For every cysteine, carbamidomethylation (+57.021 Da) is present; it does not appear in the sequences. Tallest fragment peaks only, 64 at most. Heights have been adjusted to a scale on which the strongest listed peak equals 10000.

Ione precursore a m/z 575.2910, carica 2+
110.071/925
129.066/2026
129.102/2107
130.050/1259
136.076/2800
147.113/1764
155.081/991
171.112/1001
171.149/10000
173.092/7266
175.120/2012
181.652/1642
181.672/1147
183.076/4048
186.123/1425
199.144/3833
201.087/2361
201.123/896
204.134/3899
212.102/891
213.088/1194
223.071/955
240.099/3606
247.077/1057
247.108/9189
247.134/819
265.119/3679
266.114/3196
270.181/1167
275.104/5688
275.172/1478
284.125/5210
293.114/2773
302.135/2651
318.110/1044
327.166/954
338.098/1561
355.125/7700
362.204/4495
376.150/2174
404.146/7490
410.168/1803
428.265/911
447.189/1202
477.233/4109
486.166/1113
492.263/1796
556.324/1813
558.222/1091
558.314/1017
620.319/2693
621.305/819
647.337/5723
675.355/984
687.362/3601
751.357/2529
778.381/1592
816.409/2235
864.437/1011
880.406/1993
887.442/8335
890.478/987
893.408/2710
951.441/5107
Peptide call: VVAEMQAVM(+15.99)R
Match confidence: firm
PTMs: oxidation on M9 | Theoretical neutral mass: 1148.5682 Da | Backbone bonds with an ion: 6 of 9 | From protein: ESX-1 secretion system protein EccCb1 (eccCb1, P9WNB1) | Taxon: Mycobacterium tuberculosis | Measured neutral mass: 1148.567 Da | Order not fixed by the main ion series: A7-M9
Fragment assignments: a2 (171.149) | y8-CH4SO (887.442) | y8 (951.441) | b2 (199.144) | y6-CH4SO (687.362) | y5 (620.319) | y6 (751.357) | y7-CH4SO (816.409) | y1 (175.120) | y7 (880.406) | y5-CH4SO (556.324) | y4 (492.263) | b3 (270.181) | y4-CH4SO (428.265)

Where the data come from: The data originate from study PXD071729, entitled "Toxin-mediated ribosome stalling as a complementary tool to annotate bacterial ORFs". Species sampled: Mycobacterium tuberculosis H37Rv. The enzyme used for digestion was trypsin. Measurements were performed with Orbitrap Eclipse as the instrument.